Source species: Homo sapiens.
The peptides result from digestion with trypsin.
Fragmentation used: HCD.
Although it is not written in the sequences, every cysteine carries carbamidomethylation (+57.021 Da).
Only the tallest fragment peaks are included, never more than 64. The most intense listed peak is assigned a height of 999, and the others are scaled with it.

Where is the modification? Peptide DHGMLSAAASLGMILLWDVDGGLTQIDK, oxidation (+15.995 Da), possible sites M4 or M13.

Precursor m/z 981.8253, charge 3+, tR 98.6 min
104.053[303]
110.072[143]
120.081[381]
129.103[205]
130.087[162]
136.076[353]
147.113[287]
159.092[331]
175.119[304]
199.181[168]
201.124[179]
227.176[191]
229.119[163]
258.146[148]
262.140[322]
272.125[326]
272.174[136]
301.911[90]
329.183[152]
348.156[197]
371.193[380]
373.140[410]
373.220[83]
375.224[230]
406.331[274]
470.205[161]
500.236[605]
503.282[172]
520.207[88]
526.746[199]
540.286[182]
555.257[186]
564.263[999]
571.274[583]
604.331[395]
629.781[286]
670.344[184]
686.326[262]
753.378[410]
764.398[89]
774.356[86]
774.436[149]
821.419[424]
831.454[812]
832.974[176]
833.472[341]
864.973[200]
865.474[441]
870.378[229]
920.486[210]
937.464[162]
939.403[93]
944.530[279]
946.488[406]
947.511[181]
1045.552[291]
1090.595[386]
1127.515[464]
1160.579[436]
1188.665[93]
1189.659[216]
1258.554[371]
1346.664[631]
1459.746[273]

Supporting ion data: b12^2 at 564.263, b9 at 870.378 and b12 at 1127.515. Fit: M4, not M13. It sits on M4: DHGM(ox)LSAAASLGMILLWDVDGGLTQIDK.

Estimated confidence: near certain
Peaks accounted for:
- immonium M, 104.053
- immonium H, 110.072
- y1-18, 129.103
- y1-17, 130.087
- y1, 147.113
- immonium W, 159.092
- internal-IL-28, 199.181
- internal-LS, 201.124
- internal-IL, 227.176
- internal-ID, 229.119
- internal-SLG, 258.146
- y2, 262.140
- internal-VDG, 272.125
- internal-ASLG, 329.183
- internal-M(ox)LS, 348.156
- y3, 375.224
- b10-18^2, 470.205
- y4, 503.282
- b11-18^2, 526.746
- b12-18^2, 555.257
- b12^2, 564.263
- y5, 604.331
- b13^2, 629.781
- b14^2, 686.326
- y7, 774.436
- y8, 831.454
- b9, 870.378
- b10-18, 939.403
- y9, 946.488
- y10, 1045.552
- b12, 1127.515
- y11, 1160.579
- b13, 1258.554
- y12, 1346.664
- y13, 1459.746